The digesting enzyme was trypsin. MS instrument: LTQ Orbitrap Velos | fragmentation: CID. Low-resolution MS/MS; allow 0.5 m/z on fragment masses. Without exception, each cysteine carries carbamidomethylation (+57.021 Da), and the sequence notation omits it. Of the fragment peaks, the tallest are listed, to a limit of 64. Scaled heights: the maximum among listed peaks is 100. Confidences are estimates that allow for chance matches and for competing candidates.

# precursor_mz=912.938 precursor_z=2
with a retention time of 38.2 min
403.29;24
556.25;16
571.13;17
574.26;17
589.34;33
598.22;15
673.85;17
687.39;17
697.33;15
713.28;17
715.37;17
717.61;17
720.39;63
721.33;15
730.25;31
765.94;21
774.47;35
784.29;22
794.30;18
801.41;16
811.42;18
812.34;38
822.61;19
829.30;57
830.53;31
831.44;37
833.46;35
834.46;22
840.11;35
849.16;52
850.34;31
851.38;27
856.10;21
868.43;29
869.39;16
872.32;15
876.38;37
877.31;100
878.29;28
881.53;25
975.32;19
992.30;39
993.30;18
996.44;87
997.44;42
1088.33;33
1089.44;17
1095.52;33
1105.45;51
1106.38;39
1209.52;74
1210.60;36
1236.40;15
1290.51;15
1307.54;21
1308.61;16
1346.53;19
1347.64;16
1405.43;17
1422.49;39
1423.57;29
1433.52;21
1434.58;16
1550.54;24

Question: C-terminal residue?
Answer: Lysine [K].

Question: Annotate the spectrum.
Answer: 403.29 = y3; 589.34 = y5; 720.39 = y6; 833.46 = y7; 996.44 = y8; 1095.52 = y9; 1209.52 = y10; 1346.53 = y11; 673.85 = y11^2; 1433.52 = y12; 717.61 = y12^2; 774.47 = y13^2; 856.10 = y14^2; 730.25 = b6; 829.30 = b7; 992.30 = b8; 1105.45 = b9; 1236.40 = b10; 1307.54 = b11; 1422.49 = b12; 1550.54 = b13; 840.11 = b14^2; 598.22 = b5-H2O; 713.28 = b6-NH3; 811.42 = b7-H2O; 975.32 = b8-NH3; 1290.51 = b11-NH3; 1405.43 = b12-NH3; 721.33 = y6 iso1; 834.46 = y7 iso1; 993.30 = b8 iso1; 997.44 = y8 iso1; 1106.38 = b9 iso1; 1210.60 = y10 iso1; 1308.61 = b11 iso1; 1347.64 = y11 iso1; 1423.57 = b12 iso1; 1434.58 = y12 iso1

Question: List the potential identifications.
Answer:
1. NYNSHNVYIMADKQK, 0.99